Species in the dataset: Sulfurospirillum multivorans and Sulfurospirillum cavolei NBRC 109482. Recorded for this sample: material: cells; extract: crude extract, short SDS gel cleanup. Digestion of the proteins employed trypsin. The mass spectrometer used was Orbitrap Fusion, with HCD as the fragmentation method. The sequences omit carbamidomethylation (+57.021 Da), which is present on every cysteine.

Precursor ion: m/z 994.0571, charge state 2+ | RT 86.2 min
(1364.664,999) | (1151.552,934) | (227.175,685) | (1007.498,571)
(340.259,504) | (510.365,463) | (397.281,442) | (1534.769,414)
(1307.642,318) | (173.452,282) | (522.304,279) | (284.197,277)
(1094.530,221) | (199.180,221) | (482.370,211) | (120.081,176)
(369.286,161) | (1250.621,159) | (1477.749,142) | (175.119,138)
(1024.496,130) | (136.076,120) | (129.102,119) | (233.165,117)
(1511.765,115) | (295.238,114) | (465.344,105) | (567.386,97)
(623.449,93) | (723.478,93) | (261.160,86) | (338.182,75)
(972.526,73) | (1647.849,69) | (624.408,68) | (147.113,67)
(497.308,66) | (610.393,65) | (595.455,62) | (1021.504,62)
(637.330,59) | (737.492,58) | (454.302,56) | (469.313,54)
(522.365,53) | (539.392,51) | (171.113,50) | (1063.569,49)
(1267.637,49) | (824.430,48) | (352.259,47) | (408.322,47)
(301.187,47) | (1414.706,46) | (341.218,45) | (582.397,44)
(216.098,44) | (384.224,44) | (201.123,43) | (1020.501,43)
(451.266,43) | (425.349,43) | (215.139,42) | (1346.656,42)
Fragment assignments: 175.119 y1; 338.182 y2; 451.266 y3; 522.304 y4; 637.330 y5; 1007.498 y8; 1094.530 y9; 1151.552 y10; 1250.621 y11; 1307.642 y12; 1364.664 y13; 1477.749 y14; 1534.769 y15; 1647.849 y16; 824.430 y16++; 227.175 b2; 340.259 b3; 510.365 b5; 623.449 b6; 737.492 b8; 1346.656 y13-H2O; 199.180 a2; 482.370 a5; 595.455 a6; 171.113 int LG; 284.197 int LLG; 341.218 int LGIG; 397.281 int LLLG; 136.076 imm Y
Suggested sequence: ILLLGIGGVGSPCLDALYR, probability 0.99
Formula: C90H151N23O25S
Precursor mass error: +1.2 ppm
Intensity explained: 73%
Bond coverage: 15 of 18
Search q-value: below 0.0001
Protein: Dinucleotide-utilizing enzyme (SMUL_0255, A0AA86AKH9)
Protein's organism: Sulfurospirillum multivorans
Order not shown by the fragments: P12-L14